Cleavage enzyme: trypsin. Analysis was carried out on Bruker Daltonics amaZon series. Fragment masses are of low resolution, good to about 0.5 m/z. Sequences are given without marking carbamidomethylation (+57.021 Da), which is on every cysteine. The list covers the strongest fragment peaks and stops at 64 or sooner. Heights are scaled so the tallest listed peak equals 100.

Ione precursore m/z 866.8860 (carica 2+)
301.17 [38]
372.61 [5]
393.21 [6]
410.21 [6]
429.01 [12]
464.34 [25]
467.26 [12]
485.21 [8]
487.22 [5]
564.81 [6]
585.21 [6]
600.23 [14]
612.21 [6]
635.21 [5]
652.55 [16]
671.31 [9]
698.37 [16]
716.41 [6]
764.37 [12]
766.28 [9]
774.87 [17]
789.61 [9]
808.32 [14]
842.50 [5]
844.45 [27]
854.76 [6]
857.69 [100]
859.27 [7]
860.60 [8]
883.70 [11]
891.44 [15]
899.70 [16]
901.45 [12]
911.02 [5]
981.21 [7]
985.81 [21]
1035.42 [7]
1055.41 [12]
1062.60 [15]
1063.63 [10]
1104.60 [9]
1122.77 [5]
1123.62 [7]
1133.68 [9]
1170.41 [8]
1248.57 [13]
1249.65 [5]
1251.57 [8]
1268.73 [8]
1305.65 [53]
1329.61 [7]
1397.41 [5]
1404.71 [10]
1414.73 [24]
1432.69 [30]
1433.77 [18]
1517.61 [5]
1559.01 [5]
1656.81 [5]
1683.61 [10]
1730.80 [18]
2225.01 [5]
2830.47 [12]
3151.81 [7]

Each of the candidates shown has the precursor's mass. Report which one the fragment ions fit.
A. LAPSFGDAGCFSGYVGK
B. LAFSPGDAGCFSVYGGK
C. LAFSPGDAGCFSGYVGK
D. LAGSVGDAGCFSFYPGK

It is D, LAGSVGDAGCFSFYPGK.

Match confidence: near certain
Matched peaks: {"y3": 301.17, "y4": 464.34, "y6": 698.37, "y9": 1062.60, "y10": 1133.68, "y11": 1248.57, "y12": 1305.65, "y13": 1404.71, "y15(2+)": 774.87, "b6": 485.21, "b7": 600.23, "b8": 671.31, "b11": 1035.42, "b14": 1432.69, "b5-H2O": 410.21, "b6-H2O": 467.26, "b12-H2O": 1104.60, "b13-H2O": 1251.57, "b14-H2O": 1414.73, "prec-H2O(2+)": 857.69, "y9 M+1": 1063.63, "y11 M+1": 1249.65, "b14 M+1": 1433.77}